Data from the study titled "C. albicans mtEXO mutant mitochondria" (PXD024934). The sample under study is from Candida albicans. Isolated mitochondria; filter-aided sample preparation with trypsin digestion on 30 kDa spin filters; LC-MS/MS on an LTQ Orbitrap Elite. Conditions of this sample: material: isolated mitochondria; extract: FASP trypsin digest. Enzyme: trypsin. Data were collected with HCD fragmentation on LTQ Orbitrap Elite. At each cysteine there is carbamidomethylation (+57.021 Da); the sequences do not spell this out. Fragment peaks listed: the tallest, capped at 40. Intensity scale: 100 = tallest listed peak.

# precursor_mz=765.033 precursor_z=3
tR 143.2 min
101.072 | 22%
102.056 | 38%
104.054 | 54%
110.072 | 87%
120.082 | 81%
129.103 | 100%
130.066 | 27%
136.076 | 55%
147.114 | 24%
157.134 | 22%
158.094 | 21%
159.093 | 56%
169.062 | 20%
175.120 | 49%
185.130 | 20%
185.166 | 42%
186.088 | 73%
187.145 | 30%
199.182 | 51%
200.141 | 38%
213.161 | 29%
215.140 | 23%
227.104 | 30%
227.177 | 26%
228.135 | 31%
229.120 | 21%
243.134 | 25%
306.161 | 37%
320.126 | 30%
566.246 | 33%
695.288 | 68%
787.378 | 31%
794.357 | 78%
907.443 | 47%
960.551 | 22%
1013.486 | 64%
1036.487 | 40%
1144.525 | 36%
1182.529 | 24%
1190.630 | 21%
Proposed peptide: KVDTIDDPEMLELVEMEMR
ID confidence: 99%
Close rivals: none
PTMs: none
Elemental formula: C96H161N23O35S3
Intensity explained: 35%
Cleavages seen: 9 of 18
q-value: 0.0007
Source protein: Elongation factor Tu (TUF1, Q5ABC3)
Species: Candida albicans
Measured neutral mass: 2292.077 Da
Order not fixed by the main ion series: K1-E9, M16-E17
Interpreted peaks: immonium E (102.056), immonium M (104.054), y1-NH3 (158.094), y1 (175.120), y2 (306.161), y4 (566.246), y5 (695.288), y6 (794.357), y7 (907.443), b9 (1013.486), y8 (1036.487), b10 (1144.525)